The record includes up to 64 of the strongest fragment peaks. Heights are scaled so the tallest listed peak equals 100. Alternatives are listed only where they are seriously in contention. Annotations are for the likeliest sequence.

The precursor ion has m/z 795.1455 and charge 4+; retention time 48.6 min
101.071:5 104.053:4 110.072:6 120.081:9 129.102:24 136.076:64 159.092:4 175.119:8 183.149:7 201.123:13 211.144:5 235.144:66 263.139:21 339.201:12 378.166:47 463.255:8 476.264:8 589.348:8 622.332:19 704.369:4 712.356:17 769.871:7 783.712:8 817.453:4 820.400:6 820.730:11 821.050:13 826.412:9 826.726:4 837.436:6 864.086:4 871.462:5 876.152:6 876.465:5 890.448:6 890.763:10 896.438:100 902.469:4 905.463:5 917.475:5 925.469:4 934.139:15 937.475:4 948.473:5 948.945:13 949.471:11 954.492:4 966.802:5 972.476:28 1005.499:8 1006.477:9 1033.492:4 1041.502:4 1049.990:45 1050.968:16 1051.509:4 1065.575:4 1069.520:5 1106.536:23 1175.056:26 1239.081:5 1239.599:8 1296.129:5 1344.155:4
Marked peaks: y1 +R = 175.119; y5 = 622.332; y8 +VTD = 937.475; y12^2+ = 712.356; y13^2+ +D = 769.871; y14^2+ +L = 826.412; y16^2+ +NM = 948.945; y17^2+ +D = 1006.477; y18^2+ +S = 1049.990; y19^2+ +I = 1106.536; y20^2+ +H = 1175.056; y20^3+ = 783.712; y21^2+ +Q = 1239.081; y22^3+ +L = 864.086; y23^2+ +P = 1344.155; y23^3+ = 896.438; y24^3+ +I = 934.139; y25^3+ +D = 972.476; y26^3+ +V = 1005.499; b2 +YV = 263.139; b3 +D = 378.166; b14^2+ = 820.400; b8-NH3 = 949.471; a2 = 235.144; IP-CO internal = 183.149; IS internal = 201.123; IP internal = 211.144; PLQ internal = 339.201; PLQH internal = 476.264; PLQHI internal = 589.348; imm Q = 101.071; imm M = 104.053; imm H = 110.072; imm Y = 136.076
ID: YVDIPLQHISDNMLDAMQRVTDGNYIR (0.99)
Bond coverage: 17 of 26
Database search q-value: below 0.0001
From protein: Ribosomal protein uS12 methylthiotransferase RimO (rimO, B2ULZ9)
Residues: 278-304
Precursor neutral mass: 3176.553 Da

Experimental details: Species sampled: Akkermansia muciniphila ATCC BAA-835. Cell pellets lysed by sonication in Tris buffer, proteins reduced, alkylated and trypsin digested; peptides analysed by nanoLC-MS/MS on an nLC1000 with an Orbitrap Exploris 480. Conditions of this sample: strain: MucT (ATCC BAA-835); material: cells; medium: basal medium; treatment: vehicle control; time: 12 h. The proteins were cleaved with trypsin. These are HCD spectra acquired on Orbitrap Exploris 480.